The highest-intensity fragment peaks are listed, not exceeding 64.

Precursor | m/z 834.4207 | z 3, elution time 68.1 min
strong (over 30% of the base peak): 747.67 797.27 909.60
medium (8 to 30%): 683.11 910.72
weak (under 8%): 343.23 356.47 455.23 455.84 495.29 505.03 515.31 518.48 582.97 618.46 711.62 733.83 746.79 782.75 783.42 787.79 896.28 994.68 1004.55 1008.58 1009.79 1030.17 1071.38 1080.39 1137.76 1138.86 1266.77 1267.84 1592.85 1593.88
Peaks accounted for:
- 711.62: y7
- 909.60: y9
- 1008.58: y10
- 1137.76: y11
- 1266.77: y12
- 495.29: b2
- 582.97: b9(2+)
- 618.46: b10(2+)
- 683.11: b11(2+)
- 747.67: b12(2+)
- 1592.85: b13
- 797.27: b13(2+)
- 896.28: b15(2+)
- 1080.39: b19(2+)
- 910.72: y9 iso1
- 1138.86: y11 iso1
- 1593.88: b13 iso1
Ranked matches:
1. [+229.1629]-QHPGGEEAEAEEVPTPVATPAR [fairly high]
Formula: C104[13C]4H170N29[15N]O38 | Theoretical neutral mass: 2500.2397 Da | Matched intensity: 90% | Bonds covered: 8 of 21 | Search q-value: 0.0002 | Order not fixed by the main ion series: Q1-H2, P3-E9, P14-T15, P16-T19, P20-R22

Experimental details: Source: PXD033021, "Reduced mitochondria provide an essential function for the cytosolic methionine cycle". This one is from Paratrimastix pyriformis. Proteins were subjected to digestion with trypsin. Acquisition details: instrument Orbitrap Fusion, fragmentation CID. The fragment scans are low resolution (about ±0.5 m/z).